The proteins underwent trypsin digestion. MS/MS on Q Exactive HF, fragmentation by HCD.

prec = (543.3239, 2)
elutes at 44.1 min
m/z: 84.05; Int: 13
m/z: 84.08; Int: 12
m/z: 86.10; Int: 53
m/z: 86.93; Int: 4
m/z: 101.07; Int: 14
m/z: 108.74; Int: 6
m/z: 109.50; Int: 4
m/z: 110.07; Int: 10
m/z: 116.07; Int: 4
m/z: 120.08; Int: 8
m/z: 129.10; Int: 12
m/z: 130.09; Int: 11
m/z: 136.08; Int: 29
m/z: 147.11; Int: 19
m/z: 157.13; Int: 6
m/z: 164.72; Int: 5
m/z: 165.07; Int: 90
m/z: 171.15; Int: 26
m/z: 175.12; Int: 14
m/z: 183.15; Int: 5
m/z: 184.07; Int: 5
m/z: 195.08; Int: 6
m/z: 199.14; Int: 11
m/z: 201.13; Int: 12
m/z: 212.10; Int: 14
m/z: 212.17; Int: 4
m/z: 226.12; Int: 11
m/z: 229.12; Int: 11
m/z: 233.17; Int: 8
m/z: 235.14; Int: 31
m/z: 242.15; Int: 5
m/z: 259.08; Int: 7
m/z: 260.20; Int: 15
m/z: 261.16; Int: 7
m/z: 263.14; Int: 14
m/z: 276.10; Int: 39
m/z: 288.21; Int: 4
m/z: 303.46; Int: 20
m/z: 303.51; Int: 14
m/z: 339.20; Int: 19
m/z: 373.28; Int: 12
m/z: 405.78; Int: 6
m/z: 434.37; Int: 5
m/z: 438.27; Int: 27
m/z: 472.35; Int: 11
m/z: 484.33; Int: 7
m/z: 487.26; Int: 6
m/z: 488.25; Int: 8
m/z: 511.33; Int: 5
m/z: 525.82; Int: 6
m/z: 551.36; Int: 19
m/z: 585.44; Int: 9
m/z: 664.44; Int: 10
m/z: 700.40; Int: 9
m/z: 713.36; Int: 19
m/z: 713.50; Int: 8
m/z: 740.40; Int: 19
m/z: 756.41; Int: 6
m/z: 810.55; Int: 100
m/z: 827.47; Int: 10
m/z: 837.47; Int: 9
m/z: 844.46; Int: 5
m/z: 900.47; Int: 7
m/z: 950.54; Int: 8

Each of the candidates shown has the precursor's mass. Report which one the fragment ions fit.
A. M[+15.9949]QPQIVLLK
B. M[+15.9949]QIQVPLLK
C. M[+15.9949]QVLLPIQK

It is A, M[+15.9949]QPQIVLLK.

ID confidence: 0.99
Marked peaks: [(84.05, "imm. Q-NH3"), (84.08, "imm. K-NH3"), (86.10, "imm. L/I"), (101.07, "imm. Q"), (129.10, "y1-H2O"), (130.09, "y1-NH3"), (147.11, "y1"), (212.10, "b2-CH4SO"), (259.08, "b2-NH3"), (260.20, "y2"), (276.10, "b2"), (339.20, "internal PQI"), (373.28, "y3"), (405.78, "y7++"), (438.27, "internal PQIV"), (472.35, "y4"), (511.33, "p-CH4SO++"), (551.36, "internal PQIVL"), (585.44, "y5"), (664.44, "internal PQIVLL"), (713.36, "b6"), (713.50, "y6"), (810.55, "y7")]